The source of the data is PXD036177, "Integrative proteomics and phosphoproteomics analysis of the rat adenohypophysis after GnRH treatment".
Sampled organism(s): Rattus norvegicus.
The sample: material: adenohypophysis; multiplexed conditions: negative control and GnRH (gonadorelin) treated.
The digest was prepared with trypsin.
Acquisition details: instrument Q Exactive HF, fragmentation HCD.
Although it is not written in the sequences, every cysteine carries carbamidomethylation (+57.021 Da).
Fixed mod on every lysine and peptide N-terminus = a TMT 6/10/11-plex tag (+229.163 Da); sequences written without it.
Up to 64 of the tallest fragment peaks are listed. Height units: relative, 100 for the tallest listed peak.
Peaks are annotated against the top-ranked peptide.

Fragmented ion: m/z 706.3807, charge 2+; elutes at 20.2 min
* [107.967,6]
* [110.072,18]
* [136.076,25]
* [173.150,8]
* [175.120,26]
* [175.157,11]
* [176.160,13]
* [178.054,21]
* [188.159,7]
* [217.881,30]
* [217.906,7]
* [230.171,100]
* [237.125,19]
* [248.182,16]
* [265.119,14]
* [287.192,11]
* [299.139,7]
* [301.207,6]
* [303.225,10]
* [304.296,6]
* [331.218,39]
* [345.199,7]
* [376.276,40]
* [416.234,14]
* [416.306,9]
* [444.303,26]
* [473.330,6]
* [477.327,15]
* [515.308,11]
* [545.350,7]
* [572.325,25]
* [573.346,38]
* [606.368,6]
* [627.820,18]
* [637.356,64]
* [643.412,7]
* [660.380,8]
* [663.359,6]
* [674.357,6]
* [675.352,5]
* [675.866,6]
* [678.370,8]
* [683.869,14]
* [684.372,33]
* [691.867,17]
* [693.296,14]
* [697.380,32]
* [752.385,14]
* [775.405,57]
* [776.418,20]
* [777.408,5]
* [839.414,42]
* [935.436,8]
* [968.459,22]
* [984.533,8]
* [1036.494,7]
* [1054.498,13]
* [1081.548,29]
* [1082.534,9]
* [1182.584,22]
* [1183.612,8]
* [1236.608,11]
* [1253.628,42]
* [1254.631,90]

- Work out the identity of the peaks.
  * 230.17 = intact tag
* 303.23 = a1
* 331.22 = b1
* 376.28 = y1
* 416.31 = a2
* 444.30 = b2
* 477.33 = y2
* 545.35 = a3
* 573.35 = b3
* 637.36 = y3
* 660.38 = b4
* 697.38 = precursor-H2O²⁺
* 752.39 = y4
* 775.41 = b5
* 839.41 = y5
* 935.44 = b6
* 968.46 = y6
* 1036.49 = b7
* 1081.55 = y7

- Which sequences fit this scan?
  {"TLESDCTK": 0.99}

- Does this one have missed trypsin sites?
  No missed sites.

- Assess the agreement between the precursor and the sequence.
  A theoretical m/z of 706.3788 puts the error at +2.7 ppm.

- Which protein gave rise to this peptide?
  Conserved oligomeric Golgi complex subunit 4 (Cog4, A6IZ72), residues 564 to 571.